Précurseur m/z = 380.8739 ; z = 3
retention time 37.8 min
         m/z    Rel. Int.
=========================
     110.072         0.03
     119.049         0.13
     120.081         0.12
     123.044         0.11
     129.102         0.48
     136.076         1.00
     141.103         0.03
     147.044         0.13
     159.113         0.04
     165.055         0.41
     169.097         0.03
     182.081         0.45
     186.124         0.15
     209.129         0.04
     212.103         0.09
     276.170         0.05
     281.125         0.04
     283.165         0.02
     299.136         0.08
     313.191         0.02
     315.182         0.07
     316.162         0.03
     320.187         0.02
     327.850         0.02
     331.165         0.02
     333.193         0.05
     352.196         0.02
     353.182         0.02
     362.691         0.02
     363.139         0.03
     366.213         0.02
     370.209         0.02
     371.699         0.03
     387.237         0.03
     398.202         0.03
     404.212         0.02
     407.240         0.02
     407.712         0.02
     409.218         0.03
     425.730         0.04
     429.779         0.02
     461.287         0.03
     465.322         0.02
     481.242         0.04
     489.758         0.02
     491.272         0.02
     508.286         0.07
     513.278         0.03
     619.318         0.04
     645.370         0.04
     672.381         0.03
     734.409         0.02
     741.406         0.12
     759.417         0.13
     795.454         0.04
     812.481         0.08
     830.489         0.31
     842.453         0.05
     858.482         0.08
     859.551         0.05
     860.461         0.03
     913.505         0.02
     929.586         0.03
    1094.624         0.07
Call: GKFKPNSVTY
Match probability: 99%
Other contenders: none
Modified residues: none
Formula: C53H81N13O15
Monoisotopic mass: 1139.5975 Da
Error: +2.1 ppm
Matched intensity: 53%
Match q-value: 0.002
Protein match: ATP-dependent RNA helicase DHX30 (DHX30, Q7L2E3)
Residues: 1039-1048
Protein's organism: Homo sapiens
Neutral mass: 1139.600 Da
Marked peaks: imm(F) 120.081, imm(Y) 136.076, b2-NH3 169.097, y1 182.081, b2 186.124, int. PN 212.103, int. KF 276.170, int. PNS-H2O 281.125, int. PNS 299.136, b3-H2O 315.182, b3-NH3 316.162, b3 333.193, b7-NH3^2 371.699, int. PNSV 398.202, b4 461.287, b6 672.381, b7-H2O 741.406, b7 759.417, a8 830.489, b8 858.482

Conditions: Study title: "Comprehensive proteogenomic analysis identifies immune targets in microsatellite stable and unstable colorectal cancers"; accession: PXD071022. Sample source (organism): Homo sapiens. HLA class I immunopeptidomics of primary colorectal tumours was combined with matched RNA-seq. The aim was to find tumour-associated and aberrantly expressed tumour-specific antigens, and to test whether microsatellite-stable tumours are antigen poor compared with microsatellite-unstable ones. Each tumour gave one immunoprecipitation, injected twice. Experimental condition: material: primary tumor tissue (colon); clinical group: colorectal adenocarcinoma; extract: HLA class I peptides (W6/32 immunoprecipitation). The peptides went into the measurement without being digested by a protease. Mass spectrometer used: Orbitrap Ascend.